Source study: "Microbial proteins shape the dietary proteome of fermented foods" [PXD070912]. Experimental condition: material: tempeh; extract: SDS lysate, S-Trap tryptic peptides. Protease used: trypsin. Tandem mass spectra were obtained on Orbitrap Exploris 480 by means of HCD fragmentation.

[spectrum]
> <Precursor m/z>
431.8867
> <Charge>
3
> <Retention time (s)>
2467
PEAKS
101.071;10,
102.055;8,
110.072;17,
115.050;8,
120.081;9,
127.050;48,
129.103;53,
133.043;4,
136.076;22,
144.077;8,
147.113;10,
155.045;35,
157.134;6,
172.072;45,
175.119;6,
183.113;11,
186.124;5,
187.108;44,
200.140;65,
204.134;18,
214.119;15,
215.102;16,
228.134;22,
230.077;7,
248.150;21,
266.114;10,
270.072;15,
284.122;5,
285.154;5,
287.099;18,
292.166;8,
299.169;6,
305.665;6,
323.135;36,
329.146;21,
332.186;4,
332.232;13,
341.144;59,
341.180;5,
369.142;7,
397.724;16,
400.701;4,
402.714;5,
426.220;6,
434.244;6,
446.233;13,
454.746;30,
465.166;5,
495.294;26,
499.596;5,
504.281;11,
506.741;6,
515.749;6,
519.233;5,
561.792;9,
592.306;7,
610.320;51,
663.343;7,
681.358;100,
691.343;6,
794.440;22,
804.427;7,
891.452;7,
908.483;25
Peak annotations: 129.103 (y1-H2O); 136.076 (imm. Y); 144.077 (a2); 147.113 (y1); 155.045 (b2-NH3); 172.072 (b2); 186.124 (y2-H2O); 187.108 (y2-NH3); 200.140 (int(NL-CO)); 204.134 (y2); 214.119 (int(VN)); 215.102 (int(DV)); 228.134 (int(NL)); 230.077 (int(ND)); 248.150 (y4++); 270.072 (b3-NH3); 287.099 (b3); 292.166 (int(YK)); 299.169 (int(NLA)); 305.665 (y5++); 329.146 (int(NDV)); 332.232 (y3); 341.180 (y6++); 369.142 (b4-NH3); 397.724 (y7++); 446.233 (y8-NH3++); 454.746 (y8++); 495.294 (y4); 504.281 (y9++); 561.792 (y10++); 592.306 (y5-H2O); 610.320 (y5); 663.343 (y6-H2O); 681.358 (y6); 794.440 (y7); 891.452 (y8-NH3); 908.483 (y8)
Peptide: GNDVNLADYKGK
Reliability: very high, 99%
Alternatives: nothing close
PTMs: none
Molecular formula: C55H88N16O20
Precursor mass error: +1.7 ppm
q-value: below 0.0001
Precursor neutral mass: 1292.638 Da
Order taken from the database: G1-N2